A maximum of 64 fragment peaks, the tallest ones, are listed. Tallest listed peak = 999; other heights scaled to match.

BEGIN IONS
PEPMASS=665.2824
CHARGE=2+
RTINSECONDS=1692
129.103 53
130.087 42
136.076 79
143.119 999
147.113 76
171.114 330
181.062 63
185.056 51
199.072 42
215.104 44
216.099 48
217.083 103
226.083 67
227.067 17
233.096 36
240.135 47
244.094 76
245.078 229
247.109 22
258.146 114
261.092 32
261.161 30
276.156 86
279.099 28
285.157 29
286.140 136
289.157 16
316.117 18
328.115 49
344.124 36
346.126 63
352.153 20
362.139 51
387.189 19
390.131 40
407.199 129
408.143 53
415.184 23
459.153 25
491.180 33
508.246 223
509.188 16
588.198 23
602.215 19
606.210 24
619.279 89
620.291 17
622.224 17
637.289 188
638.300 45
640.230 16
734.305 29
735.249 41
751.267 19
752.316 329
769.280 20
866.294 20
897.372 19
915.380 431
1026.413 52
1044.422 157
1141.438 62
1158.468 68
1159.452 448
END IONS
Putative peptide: AVN[Deamidated]EYDETMEK (almost certain, 99%)
Modifications: deamidation on N3
Chemical formula: C55H84N12O24S
Theoretical neutral mass: 1328.5442 Da
Matched intensity: 84%
Cleavages seen: 9 of 10
Precursor neutral mass: 1328.550 Da
Ion assignments:
- 143.119: a2
- 1159.452: y9
- 915.380: y7
- 171.114: b2
- 752.316: y6
- 245.078: int N[Deamidated]E
- 508.246: y4
- 637.289: y5
- 1044.422: y8
- 286.140: b3
- 407.199: y3
- 258.146: a3
- 217.083: int N[Deamidated]E-CO
- 619.279: y5-H2O
- 276.156: y2
- 136.076: immonium Y
- 147.113: y1
- 346.126: int DET
- 1141.438: y9-H2O
- 408.143: int N[Deamidated]EY
- 129.103: y1-H2O
- 1026.413: y8-H2O
- 362.139: int ETM
- 328.115: int DET-H2O
- 215.104: int VN[Deamidated]
- 130.087: y1-NH3
- 390.131: int N[Deamidated]EY-H2O
- 233.096: int TM
- 491.180: int ETME
- 261.092: int ME
- 734.305: y6-H2O
- 279.099: int YD
- 415.184: b4
- 897.372: y7-H2O
- 387.189: a4
- 227.067: int N[Deamidated]E-H2O
- 509.188: int YDET

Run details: Sample organism: Homo sapiens. Protease: trypsin. Ions fragmented via HCD.